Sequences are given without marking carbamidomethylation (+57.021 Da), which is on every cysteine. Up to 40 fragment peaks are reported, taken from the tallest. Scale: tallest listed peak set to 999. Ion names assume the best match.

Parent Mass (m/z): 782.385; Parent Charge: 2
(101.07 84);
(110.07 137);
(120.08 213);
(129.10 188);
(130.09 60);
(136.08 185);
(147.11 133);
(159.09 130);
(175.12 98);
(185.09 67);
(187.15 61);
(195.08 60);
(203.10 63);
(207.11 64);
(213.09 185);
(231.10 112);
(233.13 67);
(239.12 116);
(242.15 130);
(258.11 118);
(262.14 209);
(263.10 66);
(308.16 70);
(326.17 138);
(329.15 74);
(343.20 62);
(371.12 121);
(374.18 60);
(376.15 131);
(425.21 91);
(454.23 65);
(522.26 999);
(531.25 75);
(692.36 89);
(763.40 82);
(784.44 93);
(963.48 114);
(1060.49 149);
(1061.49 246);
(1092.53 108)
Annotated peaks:
101.07,immonium Q
129.10,y1-H2O
130.09,y1-NH3
136.08,immonium Y
147.11,y1
203.10,a2
213.09,b2-H2O
231.10,b2
242.15,int. LQ
258.11,int. QE
262.14,y2
326.17,b3-H2O
329.15,int. QEA
343.20,int. TLQ
376.15,int. PYD
425.21,y3
454.23,b4-H2O
522.26,y4
692.36,y6
763.40,y7
963.48,y9
1092.53,y10
Likeliest peptide: ETLQEAEAGIPYDK
Certainty: 99%
Cleavages seen: 9 of 13; Precursor neutral mass: 1562.755 Da; Order not fixed by the main ion series: E1-T2, L3-Q4, A6-E7, G9-I10

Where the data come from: The sample was prepared from Candida albicans. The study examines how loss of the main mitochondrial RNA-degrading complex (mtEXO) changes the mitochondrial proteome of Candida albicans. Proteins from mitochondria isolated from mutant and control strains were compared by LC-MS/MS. Recorded for this sample: material: isolated mitochondria; extract: FASP trypsin digest. The digestion used trypsin. Fragmentation: HCD; instrument: LTQ Orbitrap Elite.